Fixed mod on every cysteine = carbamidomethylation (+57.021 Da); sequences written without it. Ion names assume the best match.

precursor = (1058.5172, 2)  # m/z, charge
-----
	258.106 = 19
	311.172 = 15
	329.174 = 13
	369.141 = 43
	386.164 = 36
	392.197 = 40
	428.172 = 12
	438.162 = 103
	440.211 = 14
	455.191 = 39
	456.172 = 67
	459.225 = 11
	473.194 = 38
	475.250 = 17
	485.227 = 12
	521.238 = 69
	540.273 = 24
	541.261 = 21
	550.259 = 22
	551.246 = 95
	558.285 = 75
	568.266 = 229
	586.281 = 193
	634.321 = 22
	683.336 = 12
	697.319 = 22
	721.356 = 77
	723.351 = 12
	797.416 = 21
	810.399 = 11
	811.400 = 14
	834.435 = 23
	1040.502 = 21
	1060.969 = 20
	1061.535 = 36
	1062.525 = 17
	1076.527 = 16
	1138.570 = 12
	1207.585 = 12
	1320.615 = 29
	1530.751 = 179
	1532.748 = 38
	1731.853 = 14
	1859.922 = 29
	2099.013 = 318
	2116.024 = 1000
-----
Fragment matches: 258.106 b2, 369.141 b3-NH3, 386.164 b3, 392.197 y3, 455.191 b4-H2O, 456.172 b4-NH3, 473.194 b4, 521.238 y4, 558.285 a5, 568.266 b5-H2O, 586.281 b5, 634.321 y5, 683.336 b6, 721.356 y6, 834.435 y7, 1040.502 b9, 1076.527 y9, 1320.615 y11, 1530.751 y13, 2116.024 precursor
Candidates, best first:
1) QEQSLPIDENQLSLEMNK (0.99)
Modified residues: none | Calculated mass: 2115.0154 Da | Precursor error: +2.1 ppm | Intensity explained: 70% | Backbone bonds with an ion: 12 of 17 | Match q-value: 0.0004 | Observed mass: 2115.020 Da | Order not shown by the fragments: Q1-E2, D8-E9, N10-Q11, M16-K18

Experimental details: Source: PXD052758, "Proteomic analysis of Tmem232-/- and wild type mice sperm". Species of origin: Mus musculus. Cleavage enzyme: trypsin. Instrument = timsTOF Pro. The peak lists were processed by MaxQuant, which moves fragments of known charge to their 1+ m/z.